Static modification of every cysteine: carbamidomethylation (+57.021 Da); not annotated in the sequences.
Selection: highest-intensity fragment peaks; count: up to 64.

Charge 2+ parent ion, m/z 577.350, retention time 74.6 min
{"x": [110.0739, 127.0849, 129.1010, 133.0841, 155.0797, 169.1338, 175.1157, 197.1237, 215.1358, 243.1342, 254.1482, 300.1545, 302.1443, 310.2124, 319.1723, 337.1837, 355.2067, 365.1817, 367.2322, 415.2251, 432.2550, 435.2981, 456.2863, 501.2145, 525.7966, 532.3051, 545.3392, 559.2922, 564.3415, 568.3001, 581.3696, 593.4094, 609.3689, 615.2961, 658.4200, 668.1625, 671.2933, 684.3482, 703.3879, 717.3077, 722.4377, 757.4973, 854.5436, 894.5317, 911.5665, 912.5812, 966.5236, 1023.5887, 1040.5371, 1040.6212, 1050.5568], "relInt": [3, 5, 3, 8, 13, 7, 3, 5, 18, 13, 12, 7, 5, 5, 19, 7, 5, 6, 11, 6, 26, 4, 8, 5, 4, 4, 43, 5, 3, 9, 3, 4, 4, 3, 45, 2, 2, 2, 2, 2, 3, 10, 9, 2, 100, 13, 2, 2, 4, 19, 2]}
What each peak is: 175.1157 (y(1)); 319.1723 (y(3)); 432.2550 (y(4)); 545.3392 (y(5)); 658.4200 (y(6)); 757.4973 (y(7)); 854.5436 (y(8)); 911.5665 (y(9)); 456.2863 (y(9)^2+); 1040.6212 (y(10)); 243.1342 (b(2)); 300.1545 (b(3)); 609.3689 (b(6)); 722.4377 (b(7)); 302.1443 (y(3)-NH3); 415.2251 (y(4)-NH3); 894.5317 (y(9)-NH3); 1023.5887 (y(10)-NH3); 215.1358 (a(2)); 127.0849 (internal GP-CO); 155.0797 (internal GP); 254.1482 (internal GPV); 310.2124 (internal PVL); 367.2322 (internal GPVL)
Assignment: LEGPVLLLGSR
Match confidence: very strong, 99%
Modifications: none
Share of listed intensity explained: 77%
Bond coverage: 9 of 10
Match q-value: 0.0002

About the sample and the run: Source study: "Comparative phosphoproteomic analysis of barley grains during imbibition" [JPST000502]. Conditions of this sample: organism: Hordeum vulgare; strain: Golden Promise; material: embryo; extract: phosphopeptide enrichment (HAMMOC, titania). Peptides were produced with trypsin as the protease. Instrument: TripleTOF 5600.